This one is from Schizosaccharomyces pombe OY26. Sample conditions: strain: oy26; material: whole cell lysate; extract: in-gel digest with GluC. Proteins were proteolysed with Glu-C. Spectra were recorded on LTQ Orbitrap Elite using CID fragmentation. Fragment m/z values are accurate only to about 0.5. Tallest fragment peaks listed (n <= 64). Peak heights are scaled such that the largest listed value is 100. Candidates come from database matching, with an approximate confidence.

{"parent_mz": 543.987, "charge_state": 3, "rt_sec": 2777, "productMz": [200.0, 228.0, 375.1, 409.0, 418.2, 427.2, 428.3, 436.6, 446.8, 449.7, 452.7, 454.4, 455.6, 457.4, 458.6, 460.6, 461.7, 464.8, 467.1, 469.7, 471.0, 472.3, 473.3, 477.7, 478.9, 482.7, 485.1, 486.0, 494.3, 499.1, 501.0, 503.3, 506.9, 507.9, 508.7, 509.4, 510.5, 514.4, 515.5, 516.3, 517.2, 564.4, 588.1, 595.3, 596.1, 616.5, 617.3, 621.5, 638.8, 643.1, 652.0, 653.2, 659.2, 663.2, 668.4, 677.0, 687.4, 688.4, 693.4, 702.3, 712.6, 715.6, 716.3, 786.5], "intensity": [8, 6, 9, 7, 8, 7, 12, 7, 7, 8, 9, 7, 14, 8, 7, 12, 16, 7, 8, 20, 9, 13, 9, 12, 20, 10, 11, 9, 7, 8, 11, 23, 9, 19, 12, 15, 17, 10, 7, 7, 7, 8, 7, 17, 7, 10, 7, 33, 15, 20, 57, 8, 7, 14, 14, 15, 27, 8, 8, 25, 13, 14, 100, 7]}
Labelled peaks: b2 = 200.0; y3 = 375.1; y9^2 = 464.8; b9^2 = 472.3; y4 = 503.3; b10^2 = 507.9; b11^2 = 564.4; y11^2 = 595.3; y5 = 616.5; y12^2 = 652.0; y6 = 687.4; y6+i = 688.4; b6 = 702.3; y13^2 = 716.3; y7 = 786.5
Sequences that fit:
* AKKLTC[Carbamidomethyl]AAVAIKRAE, probability 0.99
Chemical formula: C70H128N22O20S; Theoretical neutral mass: 1628.9396 Da; Cleavages seen: 9 of 14; Protein match: Probable pyruvate decarboxylase Pdc101 (pdc101, Q92345); Protein positions: 134-148; Stretches of unproven order: A1-K2, T5-C6, R13-E15